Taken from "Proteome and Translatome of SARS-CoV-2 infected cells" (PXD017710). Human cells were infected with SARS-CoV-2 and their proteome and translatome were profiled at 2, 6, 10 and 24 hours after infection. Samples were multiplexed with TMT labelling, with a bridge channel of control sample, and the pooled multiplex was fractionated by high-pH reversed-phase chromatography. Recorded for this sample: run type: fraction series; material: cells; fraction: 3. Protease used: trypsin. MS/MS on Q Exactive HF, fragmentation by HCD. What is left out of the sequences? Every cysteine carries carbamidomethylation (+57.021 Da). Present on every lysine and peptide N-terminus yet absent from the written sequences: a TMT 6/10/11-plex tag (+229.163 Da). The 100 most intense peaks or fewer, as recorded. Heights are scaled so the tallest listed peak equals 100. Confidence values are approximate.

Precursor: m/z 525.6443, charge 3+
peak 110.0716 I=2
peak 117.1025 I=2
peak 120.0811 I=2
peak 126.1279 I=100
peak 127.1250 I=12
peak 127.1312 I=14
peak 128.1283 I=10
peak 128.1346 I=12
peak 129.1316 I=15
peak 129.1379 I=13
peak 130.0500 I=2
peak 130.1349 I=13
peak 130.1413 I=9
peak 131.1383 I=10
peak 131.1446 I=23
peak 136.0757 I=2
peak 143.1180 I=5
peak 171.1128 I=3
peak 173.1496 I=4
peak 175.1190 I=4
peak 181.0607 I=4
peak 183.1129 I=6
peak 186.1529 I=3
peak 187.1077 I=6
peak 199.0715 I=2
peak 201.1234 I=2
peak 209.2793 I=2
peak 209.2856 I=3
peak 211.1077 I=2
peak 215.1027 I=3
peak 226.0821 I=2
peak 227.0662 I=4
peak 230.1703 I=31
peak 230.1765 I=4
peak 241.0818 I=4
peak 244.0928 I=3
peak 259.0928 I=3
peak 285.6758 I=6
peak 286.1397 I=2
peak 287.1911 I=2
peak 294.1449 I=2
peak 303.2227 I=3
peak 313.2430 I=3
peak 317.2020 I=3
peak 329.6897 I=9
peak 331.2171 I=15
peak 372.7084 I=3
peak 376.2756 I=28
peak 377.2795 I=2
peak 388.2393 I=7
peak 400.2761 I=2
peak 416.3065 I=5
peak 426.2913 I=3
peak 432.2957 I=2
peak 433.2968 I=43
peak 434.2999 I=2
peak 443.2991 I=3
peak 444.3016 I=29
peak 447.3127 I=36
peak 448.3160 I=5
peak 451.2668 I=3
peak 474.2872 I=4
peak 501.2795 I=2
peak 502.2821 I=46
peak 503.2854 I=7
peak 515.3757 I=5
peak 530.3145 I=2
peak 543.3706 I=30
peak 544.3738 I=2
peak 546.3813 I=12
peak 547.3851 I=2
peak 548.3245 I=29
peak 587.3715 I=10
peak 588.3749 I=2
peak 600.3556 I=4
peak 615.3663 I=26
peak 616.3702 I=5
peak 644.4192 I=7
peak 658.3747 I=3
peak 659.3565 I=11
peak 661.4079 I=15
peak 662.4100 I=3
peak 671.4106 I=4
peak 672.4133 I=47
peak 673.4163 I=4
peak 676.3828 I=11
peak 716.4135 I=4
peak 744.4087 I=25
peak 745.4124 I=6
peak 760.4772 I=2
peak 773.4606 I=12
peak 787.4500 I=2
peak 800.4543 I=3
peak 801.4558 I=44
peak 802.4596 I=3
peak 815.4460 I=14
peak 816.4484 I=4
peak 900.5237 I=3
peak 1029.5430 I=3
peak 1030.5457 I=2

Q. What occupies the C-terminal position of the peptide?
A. Residue: lysine (K).

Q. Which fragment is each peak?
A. y1 +K 376.2756, y2 +A 447.3127, y3 +V 546.3813, y4 +D 661.4079, y5 +V 760.4772, b1 +S 317.2020, b2 +A 388.2393, b3 +N 502.2821, b4 +I 615.3663, b5 +E 744.4087, b6 +A 815.4460, b8 +VD 1029.5430, a3 474.2872, a4 587.3715, a5 716.4135, a6 787.4500, int(AVD) 286.1397, intact tag 230.1703, reporter 126.1279, reporter 127.1250, reporter 127.1312, reporter 128.1283, reporter 128.1346, reporter 129.1316, reporter 129.1379, reporter 130.1349, reporter 130.1413, reporter 131.1383, reporter 131.1446, y1 iso1 377.2795, y2 iso1 448.3160, b3 iso1 503.2854, y3 iso1 547.3851, a4 iso1 588.3749, b4 iso1 616.3702, y4 iso1 662.4100, b5 iso1 745.4124, b6 iso1 816.4484, b8 iso1 1030.5457

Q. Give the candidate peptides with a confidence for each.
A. SANIEAVDVAK, probability 99%

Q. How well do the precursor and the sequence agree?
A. Calculation gives m/z 525.6433, hence an error of +1.9 ppm.

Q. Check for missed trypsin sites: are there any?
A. It has none.

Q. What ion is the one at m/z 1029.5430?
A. The peak at m/z 1029.5430 is b8: the first 8 residues (SANIEAVD), charge 1+.